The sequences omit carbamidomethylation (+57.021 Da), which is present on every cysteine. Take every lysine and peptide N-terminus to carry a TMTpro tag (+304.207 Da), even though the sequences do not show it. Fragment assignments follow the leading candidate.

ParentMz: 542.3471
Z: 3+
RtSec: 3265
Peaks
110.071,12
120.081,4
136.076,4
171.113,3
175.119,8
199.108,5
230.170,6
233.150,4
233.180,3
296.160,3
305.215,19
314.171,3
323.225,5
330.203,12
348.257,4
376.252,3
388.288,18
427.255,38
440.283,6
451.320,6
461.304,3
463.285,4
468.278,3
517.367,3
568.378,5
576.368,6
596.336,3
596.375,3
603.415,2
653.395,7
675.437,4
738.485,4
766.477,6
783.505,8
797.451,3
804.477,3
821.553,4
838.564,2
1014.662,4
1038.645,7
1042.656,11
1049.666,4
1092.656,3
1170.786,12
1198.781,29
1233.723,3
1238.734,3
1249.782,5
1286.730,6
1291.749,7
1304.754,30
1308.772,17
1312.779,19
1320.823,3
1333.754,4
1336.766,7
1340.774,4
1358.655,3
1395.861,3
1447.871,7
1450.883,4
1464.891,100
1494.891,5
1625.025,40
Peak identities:
| m/z | ion |
|---|---|
| 175.119 | y1 +R |
| 821.553 | y4 +TLK |
| 1049.666 | y6 +VE |
| 1249.782 | y8 +SI |
| 376.252 | b1 +A |
| 463.285 | b2 +S |
| 576.368 | b3 +I |
| 675.437 | b4 +V |
| 804.477 | b5 +E |
| 348.257 | a1 |
| 1625.025 | precursor |
| 305.215 | cleaved tag |
Putative IDs: {"ASIVETLKR": 0.90}
Modified residues: only the fixed ones
Formula: C60[13C]14H131N15[15N]4O20
Calculated monoisotopic mass: 1624.0169 Da
Share of listed intensity explained: 18%
Bond coverage: 6 of 8
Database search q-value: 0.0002
Protein match: ATP-dependent RNA helicase DHX29 (Dhx29, D3ZHW0)
Position in protein: 579-587
Taxon: Rattus norvegicus

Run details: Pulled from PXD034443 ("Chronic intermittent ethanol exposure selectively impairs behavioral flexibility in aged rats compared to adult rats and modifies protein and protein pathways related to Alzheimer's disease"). Species of origin: Rattus norvegicus. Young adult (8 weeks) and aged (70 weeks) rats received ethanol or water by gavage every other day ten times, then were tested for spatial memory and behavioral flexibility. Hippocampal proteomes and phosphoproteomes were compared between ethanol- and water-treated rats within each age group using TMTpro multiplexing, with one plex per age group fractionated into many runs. Sample details: material: hippocampus; time: aged (70 weeks old at start); tmt mix: ethanol gavage and water gavage rats; fraction: 16. Protease for the digest: trypsin. Measurements were performed with Q Exactive HF as the instrument.